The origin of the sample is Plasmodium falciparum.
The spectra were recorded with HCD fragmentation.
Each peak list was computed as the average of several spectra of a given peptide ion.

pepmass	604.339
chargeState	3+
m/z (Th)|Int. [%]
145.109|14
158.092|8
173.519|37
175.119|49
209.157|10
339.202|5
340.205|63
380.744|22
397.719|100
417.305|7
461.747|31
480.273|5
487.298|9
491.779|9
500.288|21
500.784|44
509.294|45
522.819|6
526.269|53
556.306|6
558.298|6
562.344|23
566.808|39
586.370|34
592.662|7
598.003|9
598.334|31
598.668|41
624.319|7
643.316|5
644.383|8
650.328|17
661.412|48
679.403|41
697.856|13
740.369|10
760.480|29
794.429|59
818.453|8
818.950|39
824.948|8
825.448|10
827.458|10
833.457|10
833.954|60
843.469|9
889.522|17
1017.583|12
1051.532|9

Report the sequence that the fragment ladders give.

The precursor has m/z 604.339 and charge 3+, which gives a neutral mass of 1809.995 Da.

y ladder from the C-terminus, baseline water + proton = 19.018:
y1 175.119: +156.101 = R
y3 562.344: +387.225 = a gap that could be D + K(+144.10)
y4 661.412: +99.068 = V
y5 760.480: +99.068 = V
y6 889.522: +129.042 = E
y7 1017.583: +128.061 = Q
End of the y ladder to MH+: 793.42 = a gap, left open

From a start of one proton (1.007), the b ions read from the N-terminal end:
b1 417.305: +416.298 = K(+144.10) with the terminal +144.10
b3 679.403: +262.098 = a gap that could be D + F, or M + M
b4 794.429: +115.026 = D
b6 1051.532: +257.103 = a gap that could be A + W, or E + Q

Reading, N- to C-terminus: (+144.10)-K(+144.10)<gap 262.098>DQEVV<gap 387.225>R (unresolved stretches are given as masses).

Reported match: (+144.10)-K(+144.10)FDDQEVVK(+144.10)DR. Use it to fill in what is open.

- FD: calculated 262.095, observed 262.098
- K(+144.10)D: calculated 387.224, observed 387.225
The whole peptide comes to 1809.995 Da, against 1809.995 measured.

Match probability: 0.99
Interpreted peaks: 145.109 tag ion, 158.092 y1-NH3, 175.119 y1, 209.157 b1++, 340.205 b3++, 380.744 y5++, 397.719 b4++, 417.305 b1, 461.747 b5++, 487.298 VK(+144.10)D internal, 500.288 y7-H2O++, 500.784 y7-NH3++, 509.294 y7++, 526.269 b6++, 558.298 y8-NH3++, 562.344 y3, 566.808 y8++, 586.370 VVK(+144.10)D internal, 598.334 precursor-H2O+++, 598.668 precursor-NH3+++, 624.319 y9++, 644.383 y4-NH3, 661.412 y4, 679.403 b3, 697.856 y10++, 760.480 y5, 794.429 b4, 818.950 b10++, 889.522 y6, 1017.583 y7, 1051.532 b6